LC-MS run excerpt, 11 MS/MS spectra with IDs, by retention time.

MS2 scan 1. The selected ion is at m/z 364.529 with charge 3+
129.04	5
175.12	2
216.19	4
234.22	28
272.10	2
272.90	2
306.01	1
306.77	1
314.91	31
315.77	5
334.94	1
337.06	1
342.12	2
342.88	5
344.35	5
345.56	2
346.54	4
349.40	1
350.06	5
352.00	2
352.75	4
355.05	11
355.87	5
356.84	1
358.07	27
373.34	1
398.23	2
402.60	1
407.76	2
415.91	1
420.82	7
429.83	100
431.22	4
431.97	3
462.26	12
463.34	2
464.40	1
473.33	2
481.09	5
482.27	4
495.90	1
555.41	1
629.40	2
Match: TKREDLDSK
Assignment confidence: near certain, 99%
Matched peaks: 129.04 [y(1)-H2O]; 216.19 [y(2)-H2O]; 234.22 [y(2)]; 358.07 [a(3)]; 420.82 [b(7)-H2O++]; 429.83 [b(7)++]; 431.97 [y(7)++]; 462.26 [y(4)]; 463.34 [y(4) iso1]

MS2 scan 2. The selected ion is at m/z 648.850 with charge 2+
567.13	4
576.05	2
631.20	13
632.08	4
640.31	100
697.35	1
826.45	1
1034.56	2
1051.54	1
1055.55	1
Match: QLTKENAHEVK
Assignment confidence: near certain, 99%
Matched peaks: 640.31 [precursor-H2O++]; 1034.56 [b(9)-NH3]; 1051.54 [b(9)]

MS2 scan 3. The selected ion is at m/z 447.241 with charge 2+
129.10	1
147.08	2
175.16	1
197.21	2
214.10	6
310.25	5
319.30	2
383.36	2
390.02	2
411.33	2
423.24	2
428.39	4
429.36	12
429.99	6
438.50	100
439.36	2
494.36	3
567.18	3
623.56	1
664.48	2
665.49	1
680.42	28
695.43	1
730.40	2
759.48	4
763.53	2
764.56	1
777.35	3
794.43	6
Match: VNGEAIYK
Assignment confidence: near certain, 99%
Matched peaks: 214.10 [b(2)]; 310.25 [y(2)]; 423.24 [y(3)]; 438.50 [precursor-H2O++]; 494.36 [y(4)]; 567.18 [b(6)-NH3]; 680.42 [y(6)]; 777.35 [y(7)-NH3]; 794.43 [y(7)]

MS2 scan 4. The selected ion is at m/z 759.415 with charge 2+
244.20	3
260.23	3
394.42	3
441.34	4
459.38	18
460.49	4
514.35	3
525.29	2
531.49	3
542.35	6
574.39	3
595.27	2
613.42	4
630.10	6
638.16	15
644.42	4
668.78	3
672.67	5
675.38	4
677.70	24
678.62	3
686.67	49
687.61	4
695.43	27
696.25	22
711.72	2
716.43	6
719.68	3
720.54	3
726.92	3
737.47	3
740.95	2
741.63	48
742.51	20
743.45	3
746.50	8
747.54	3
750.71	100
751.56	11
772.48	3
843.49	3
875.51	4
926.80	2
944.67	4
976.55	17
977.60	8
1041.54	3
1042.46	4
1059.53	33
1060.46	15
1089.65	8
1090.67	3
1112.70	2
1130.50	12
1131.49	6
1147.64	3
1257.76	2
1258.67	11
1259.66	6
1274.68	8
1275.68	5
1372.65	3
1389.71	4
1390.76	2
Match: KDGQITEATDAKLK
Assignment confidence: near certain, 99%
Matched peaks: 244.20 [b(2)]; 260.23 [y(2)]; 441.34 [y(4)-H2O]; 459.38 [y(4)]; 460.49 [y(4) iso1]; 514.35 [a(5)]; 525.29 [b(5)-NH3]; 542.35 [b(5)]; 574.39 [y(5)]; 638.16 [y(12)++]; 675.38 [y(6)]; 686.67 [b(13)++ or y(13)-H2O++]; 695.43 [y(13)++]; 746.50 [y(7)]; 747.54 [y(7) iso1]; 750.71 [precursor-H2O++]; 772.48 [b(7)]; 843.49 [b(8)]; 875.51 [y(8)]; 976.55 [y(9)]; 977.60 [y(9) iso1]; 1041.54 [b(10)-H2O]; 1042.46 [b(10)-NH3]; 1059.53 [b(10)]; 1060.46 [b(10) iso1]; 1089.65 [y(10)]; 1090.67 [y(10) iso1]; 1112.70 [b(11)-H2O]; 1130.50 [b(11)]; 1131.49 [b(11) iso1]; 1257.76 [y(12)-NH3]; 1258.67 [b(12)]; 1259.66 [b(12) iso1]; 1274.68 [y(12)]; 1275.68 [y(12) iso1]; 1372.65 [y(13)-NH3]; 1389.71 [y(13)]; 1390.76 [y(13) iso1]

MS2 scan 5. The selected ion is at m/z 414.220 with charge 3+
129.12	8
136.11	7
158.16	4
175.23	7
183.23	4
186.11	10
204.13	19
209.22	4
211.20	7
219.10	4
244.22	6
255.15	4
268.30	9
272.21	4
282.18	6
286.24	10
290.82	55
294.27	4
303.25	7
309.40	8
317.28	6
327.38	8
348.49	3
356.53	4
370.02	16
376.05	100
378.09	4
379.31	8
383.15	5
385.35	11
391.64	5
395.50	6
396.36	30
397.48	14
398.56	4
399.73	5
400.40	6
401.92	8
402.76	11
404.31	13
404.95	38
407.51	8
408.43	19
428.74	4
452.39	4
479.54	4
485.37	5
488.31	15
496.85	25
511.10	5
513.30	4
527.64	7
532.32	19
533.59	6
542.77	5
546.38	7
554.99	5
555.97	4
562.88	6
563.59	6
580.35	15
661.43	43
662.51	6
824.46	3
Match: DRIFEYNKR
Assignment confidence: near certain, 99%
Matched peaks: 136.11 [immonium Y]; 175.23 [y(1)]; 244.22 [a(2)]; 255.15 [b(2)-NH3]; 272.21 [b(2)]; 286.24 [y(2)-NH3 or y(6)+++]; 290.82 [y(4)++]; 303.25 [y(2)]; 376.05 [y(8)+++]; 385.35 [b(3)]; 408.43 [precursor-H2O+++]; 428.74 [y(6)++]; 485.37 [y(7)++]; 532.32 [b(4)]; 580.35 [y(4)]; 661.43 [b(5)]; 662.51 [b(5) iso1]; 824.46 [b(6)]

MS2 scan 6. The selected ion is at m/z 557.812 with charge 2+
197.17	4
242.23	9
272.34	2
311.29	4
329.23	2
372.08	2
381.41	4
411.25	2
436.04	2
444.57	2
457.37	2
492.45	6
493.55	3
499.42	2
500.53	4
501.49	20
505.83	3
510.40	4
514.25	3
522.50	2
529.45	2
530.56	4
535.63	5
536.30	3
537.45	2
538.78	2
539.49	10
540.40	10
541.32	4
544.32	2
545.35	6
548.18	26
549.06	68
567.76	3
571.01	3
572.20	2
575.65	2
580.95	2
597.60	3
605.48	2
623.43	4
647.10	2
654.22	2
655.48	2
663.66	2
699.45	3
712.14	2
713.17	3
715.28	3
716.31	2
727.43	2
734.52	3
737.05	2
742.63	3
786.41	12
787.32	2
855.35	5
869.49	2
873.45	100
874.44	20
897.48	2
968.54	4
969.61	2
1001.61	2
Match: IKSYIEYAK
Assignment confidence: near certain, 99%
Matched peaks: 242.23 [b(2)]; 311.29 [b(3)-H2O]; 329.23 [b(3)]; 381.41 [y(3)]; 501.49 [y(8)++]; 510.40 [y(4)]; 549.06 [precursor-H2O++]; 623.43 [y(5)]; 734.52 [b(6)]; 786.41 [y(6)]; 787.32 [y(6) iso1]; 873.45 [y(7)]; 874.44 [y(7) iso1]; 897.48 [b(7)]; 968.54 [b(8)]; 969.61 [b(8) iso1]

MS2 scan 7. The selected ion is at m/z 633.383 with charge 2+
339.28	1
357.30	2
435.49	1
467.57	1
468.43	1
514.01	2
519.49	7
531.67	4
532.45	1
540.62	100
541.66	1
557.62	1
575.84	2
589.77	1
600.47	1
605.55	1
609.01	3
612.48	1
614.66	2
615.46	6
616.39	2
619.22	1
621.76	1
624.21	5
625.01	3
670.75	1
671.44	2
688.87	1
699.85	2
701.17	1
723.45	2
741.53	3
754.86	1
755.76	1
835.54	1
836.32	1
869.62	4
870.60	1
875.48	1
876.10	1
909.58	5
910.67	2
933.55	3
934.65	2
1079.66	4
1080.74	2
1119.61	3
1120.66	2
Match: SVPIQVREPIK
Assignment confidence: near certain, 99%
Matched peaks: 357.30 [y(3)]; 540.62 [y(9)++]; 723.45 [y(6)-H2O]; 741.53 [y(6)]; 869.62 [y(7)]; 870.60 [y(7) iso1]; 909.58 [b(8)]; 910.67 [b(8) iso1]; 1079.66 [y(9)]; 1080.74 [y(9) iso1]; 1119.61 [b(10)]; 1120.66 [b(10) iso1]

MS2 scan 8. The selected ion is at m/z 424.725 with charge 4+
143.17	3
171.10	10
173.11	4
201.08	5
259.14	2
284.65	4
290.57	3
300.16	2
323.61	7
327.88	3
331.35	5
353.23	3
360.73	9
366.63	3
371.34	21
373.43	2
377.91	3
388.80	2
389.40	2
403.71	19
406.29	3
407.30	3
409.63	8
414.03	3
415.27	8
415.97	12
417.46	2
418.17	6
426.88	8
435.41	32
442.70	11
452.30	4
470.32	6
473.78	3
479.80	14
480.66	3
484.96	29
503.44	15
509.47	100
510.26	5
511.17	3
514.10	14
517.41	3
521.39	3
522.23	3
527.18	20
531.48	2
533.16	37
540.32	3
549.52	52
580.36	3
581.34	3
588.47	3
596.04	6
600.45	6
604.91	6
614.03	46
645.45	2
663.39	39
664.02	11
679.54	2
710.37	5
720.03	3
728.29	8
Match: VASLVEEVQSAHDRR
Assignment confidence: near certain, 99%
Matched peaks: 171.10 [b(2)]; 331.35 [y(2)]; 371.34 [b(4) or y(6)++]; 409.63 [y(10)+++]; 435.41 [y(7)++]; 442.70 [y(11)+++]; 470.32 [b(5)]; 484.96 [y(8)++]; 509.47 [y(13)+++]; 533.16 [y(14)+++]; 549.52 [y(9)++]; 614.03 [y(10)++]; 663.39 [y(11)++]; 728.29 [b(7)]

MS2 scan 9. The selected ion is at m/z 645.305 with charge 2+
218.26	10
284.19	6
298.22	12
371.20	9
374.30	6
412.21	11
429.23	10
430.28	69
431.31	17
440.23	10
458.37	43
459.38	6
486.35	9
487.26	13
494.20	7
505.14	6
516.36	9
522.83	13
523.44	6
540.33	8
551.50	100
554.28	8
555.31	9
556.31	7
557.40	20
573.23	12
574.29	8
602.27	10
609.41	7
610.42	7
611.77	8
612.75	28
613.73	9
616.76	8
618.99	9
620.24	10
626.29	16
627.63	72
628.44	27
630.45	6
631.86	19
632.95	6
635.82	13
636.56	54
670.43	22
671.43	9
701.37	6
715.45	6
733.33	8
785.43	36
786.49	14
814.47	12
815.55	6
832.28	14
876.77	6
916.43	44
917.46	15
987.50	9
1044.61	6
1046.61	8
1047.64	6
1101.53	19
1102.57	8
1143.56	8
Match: GMGGAMDLVSSHK
Assignment confidence: near certain, 99%
Matched peaks: 218.26 [a(3)]; 284.19 [y(2)]; 371.20 [y(3)]; 374.30 [b(5)]; 440.23 [y(4)-H2O]; 458.37 [y(4)]; 459.38 [y(4) iso1]; 487.26 [b(6)-H2O]; 494.20 [y(9)++]; 505.14 [b(6)]; 522.83 [y(10)++]; 540.33 [y(5)-NH3]; 551.50 [y(11)++]; 557.40 [y(5)]; 602.27 [b(7)-H2O]; 616.76 [y(12)++]; 620.24 [b(7)]; 636.56 [precursor-H2O++]; 670.43 [y(6)]; 671.43 [y(6) iso1]; 715.45 [b(8)-H2O]; 733.33 [b(8)]; 785.43 [y(7)]; 786.49 [y(7) iso1]; 814.47 [b(9)-H2O]; 815.55 [b(9)-H2O iso1]; 832.28 [b(9)]; 916.43 [y(8)]; 917.46 [y(8) iso1]; 987.50 [y(9)]; 1044.61 [y(10)]; 1101.53 [y(11)]; 1102.57 [y(11) iso1]; 1143.56 [b(12)]

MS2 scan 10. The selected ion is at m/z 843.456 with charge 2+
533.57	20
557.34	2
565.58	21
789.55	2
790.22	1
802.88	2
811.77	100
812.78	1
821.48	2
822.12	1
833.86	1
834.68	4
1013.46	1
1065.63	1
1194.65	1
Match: TGAIVDVPVGREM[+15.9949]LGR
Assignment confidence: very likely, 90%
Matched peaks: 533.57 [b(11)++]; 565.58 [y(10)++]; 1065.63 [b(11)]; 1194.65 [b(12)]

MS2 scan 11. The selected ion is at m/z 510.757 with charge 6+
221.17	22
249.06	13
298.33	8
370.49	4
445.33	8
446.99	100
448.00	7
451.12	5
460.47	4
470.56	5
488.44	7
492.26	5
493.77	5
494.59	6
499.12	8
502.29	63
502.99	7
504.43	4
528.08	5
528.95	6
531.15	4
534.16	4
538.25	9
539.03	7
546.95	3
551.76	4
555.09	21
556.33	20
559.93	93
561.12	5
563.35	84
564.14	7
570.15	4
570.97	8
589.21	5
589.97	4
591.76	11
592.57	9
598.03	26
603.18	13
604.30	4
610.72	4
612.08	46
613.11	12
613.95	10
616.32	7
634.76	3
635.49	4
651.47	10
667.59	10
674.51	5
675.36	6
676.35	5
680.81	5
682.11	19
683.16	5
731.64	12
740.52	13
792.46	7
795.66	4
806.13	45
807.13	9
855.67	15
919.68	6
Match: TFGDGVIHESHIDAMVQNSEPLHELKR
Assignment confidence: very likely, 90%
Matched peaks: 221.17 [a(2)]; 249.06 [b(2)]; 446.99 [y(7)++]; 555.09 [y(9)++]; 570.97 [b(16)+++]; 612.08 [y(10)++]; 651.47 [b(18)+++]; 731.64 [b(14)-H2O++]; 740.52 [b(14)++]; 806.13 [b(15)++]; 855.67 [b(16)++]

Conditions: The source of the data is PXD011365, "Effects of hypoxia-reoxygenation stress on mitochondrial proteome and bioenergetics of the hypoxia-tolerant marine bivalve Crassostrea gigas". organism=Magallana gigas. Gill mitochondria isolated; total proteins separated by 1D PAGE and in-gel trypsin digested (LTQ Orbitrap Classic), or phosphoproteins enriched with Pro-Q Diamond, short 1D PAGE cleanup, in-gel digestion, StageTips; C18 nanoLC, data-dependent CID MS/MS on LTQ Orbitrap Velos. Recorded for this sample: material: gill mitochondria. Peptides were generated by digestion with trypsin. The data were collected using CID fragmentation. MS2 resolution: low (0.5 m/z tolerance).